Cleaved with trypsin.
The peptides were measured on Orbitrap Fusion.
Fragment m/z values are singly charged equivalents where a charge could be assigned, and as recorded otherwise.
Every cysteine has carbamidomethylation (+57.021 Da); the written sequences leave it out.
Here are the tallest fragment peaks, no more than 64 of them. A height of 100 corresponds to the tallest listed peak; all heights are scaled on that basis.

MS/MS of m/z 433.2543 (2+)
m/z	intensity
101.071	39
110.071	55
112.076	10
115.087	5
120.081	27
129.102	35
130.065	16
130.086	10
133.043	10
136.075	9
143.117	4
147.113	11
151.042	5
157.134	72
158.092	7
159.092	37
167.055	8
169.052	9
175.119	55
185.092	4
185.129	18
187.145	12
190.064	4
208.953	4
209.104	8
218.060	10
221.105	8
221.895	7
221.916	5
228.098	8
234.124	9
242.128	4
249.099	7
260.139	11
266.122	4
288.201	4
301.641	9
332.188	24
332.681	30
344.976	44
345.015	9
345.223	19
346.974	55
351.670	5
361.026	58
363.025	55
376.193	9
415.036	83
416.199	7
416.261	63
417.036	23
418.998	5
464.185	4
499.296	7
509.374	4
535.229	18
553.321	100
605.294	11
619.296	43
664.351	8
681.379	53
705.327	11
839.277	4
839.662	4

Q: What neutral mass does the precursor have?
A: The expression (m/z − 1.00728) × 2 evaluates to 864.494 Da.

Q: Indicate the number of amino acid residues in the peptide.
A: The peptide is 8 residues long.

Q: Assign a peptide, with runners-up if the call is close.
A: ALQHAGLR (near certain, 99%)

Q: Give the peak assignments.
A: Imm-Q at 101.071, Imm-H at 110.071, a2+ at 157.134, y1-NH3+ at 158.092, y1+ at 175.119, b2+ at 185.129, y2+ at 288.201, y6-NH3++ at 332.681, y3+ at 345.223, y4+ at 416.261, y5+ at 553.321, y6-NH3+ at 664.351, y6+ at 681.379

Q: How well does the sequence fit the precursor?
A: The expected m/z is 433.2538, making the error +1.2 ppm.